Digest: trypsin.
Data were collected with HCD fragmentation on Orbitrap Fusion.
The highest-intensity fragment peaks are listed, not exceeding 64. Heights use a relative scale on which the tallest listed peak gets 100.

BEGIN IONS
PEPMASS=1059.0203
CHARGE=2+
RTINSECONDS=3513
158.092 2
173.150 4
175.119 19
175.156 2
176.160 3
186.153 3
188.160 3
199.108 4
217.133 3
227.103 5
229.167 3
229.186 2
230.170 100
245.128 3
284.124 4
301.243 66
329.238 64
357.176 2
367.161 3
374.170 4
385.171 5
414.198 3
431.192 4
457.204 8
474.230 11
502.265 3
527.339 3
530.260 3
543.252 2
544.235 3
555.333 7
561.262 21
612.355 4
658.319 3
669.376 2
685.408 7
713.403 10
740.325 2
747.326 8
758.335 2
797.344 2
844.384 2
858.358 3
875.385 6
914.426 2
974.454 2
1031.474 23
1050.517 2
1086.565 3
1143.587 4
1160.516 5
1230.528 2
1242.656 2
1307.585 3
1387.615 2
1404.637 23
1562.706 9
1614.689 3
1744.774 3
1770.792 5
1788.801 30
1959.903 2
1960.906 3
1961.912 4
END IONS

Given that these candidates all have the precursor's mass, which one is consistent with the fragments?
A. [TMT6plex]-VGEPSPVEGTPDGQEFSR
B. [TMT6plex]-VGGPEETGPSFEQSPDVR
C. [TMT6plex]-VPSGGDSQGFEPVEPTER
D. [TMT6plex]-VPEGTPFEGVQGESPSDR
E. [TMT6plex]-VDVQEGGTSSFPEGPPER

D, namely [TMT6plex]-VPEGTPFEGVQGESPSDR.

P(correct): 99%
Fragment assignments: {"158.092": "y1-NH3+", "175.119": "y1+", "199.108": "internal-TP", "217.133": "internal-PF-CO", "227.103": "internal-PE", "230.170": "tag ion", "245.128": "internal-PF", "284.124": "internal-PEG", "301.243": "a1+", "329.238": "b1+", "374.170": "internal-PFE", "385.171": "internal-PEGT", "414.198": "internal-EGVQ", "431.192": "internal-PFEG", "457.204": "y4-NH3+", "474.230": "y4+", "527.339": "a3+", "530.260": "internal-PFEGV", "543.252": "y5-H2O+", "544.235": "y5-NH3+", "555.333": "b3+", "561.262": "y5+", "612.355": "b4+", "658.319": "internal-PFEGVQ", "685.408": "a5+", "713.403": "b5+", "747.326": "y7+", "858.358": "y8-NH3+", "875.385": "y8+", "974.454": "y9+", "1031.474": "y10+", "1086.565": "b8+", "1143.587": "b9+", "1160.516": "y11+", "1242.656": "b10+", "1307.585": "y12+", "1387.615": "y13-NH3+", "1404.637": "y13+", "1562.706": "y15+", "1770.792": "y17-H2O+", "1788.801": "y17+"}